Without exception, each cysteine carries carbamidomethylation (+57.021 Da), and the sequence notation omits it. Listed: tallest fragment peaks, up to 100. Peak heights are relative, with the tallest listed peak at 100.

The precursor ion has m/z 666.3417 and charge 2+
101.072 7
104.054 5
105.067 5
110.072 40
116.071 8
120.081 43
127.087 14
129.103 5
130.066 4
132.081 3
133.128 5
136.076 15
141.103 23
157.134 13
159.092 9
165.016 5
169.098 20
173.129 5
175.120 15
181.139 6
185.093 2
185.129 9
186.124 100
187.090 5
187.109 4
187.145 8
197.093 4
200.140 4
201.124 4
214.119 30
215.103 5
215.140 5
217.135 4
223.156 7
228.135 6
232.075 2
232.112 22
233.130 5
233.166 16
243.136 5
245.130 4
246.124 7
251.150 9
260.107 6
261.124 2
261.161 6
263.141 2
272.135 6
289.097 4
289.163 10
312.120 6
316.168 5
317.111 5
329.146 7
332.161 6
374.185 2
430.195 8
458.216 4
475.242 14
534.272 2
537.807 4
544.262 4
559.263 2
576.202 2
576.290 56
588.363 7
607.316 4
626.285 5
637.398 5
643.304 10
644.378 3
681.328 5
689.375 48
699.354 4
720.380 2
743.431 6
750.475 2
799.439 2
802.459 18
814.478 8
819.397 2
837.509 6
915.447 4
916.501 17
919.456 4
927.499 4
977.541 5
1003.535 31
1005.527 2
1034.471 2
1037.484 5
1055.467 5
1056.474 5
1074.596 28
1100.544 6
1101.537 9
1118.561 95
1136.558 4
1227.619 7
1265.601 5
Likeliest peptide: NVN(deam)SNLITWNR (0.99)
Modified residues: deamidation on N3
Precursor mass error: +4.4 ppm
Bond coverage: 9 of 10
From protein: Pachytene checkpoint protein 2 homolog (TRIP13, Q15645)
Measured neutral mass: 1330.669 Da
Order not shown by the fragments: N1-V2
Peak labels: y1 (175.120), y2 (289.163), y3 (475.242), y4 (576.290), y5 (689.375), y6 (802.459), y7 (916.501), y8 (1003.535), y9 (1118.561), b2 (214.119), b3 (329.146), b6 (643.304), y2-NH3 (272.135), y3-NH3 (458.216), y4-NH3 (559.263), y9-H2O (1100.544), y9-NH3 (1101.537), b2-NH3 (197.093), b3-NH3 (312.120), b6-NH3 (626.285), a2 (186.124), VN(deam)-CO internal (187.109), IT-CO internal (187.145), NL-CO internal (200.140), VN(deam) internal (215.103), IT internal (215.140), NL internal (228.135), N(deam)SN internal (317.111), N(deam)SNL internal (430.195), imm(W) (159.092)

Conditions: organism=Homo sapiens. Experimental condition: material: cultured cells; method: SILAC triplex (light, medium, heavy), Q Exactive HCD DDA; mixed cell types: embryonic stem cells, embryonic stem cell-derived MSC, bone marrow-derived MSC; extract: chromatin-bound protein fraction; fraction: 4. Protease used: trypsin. Fragmentation method: HCD.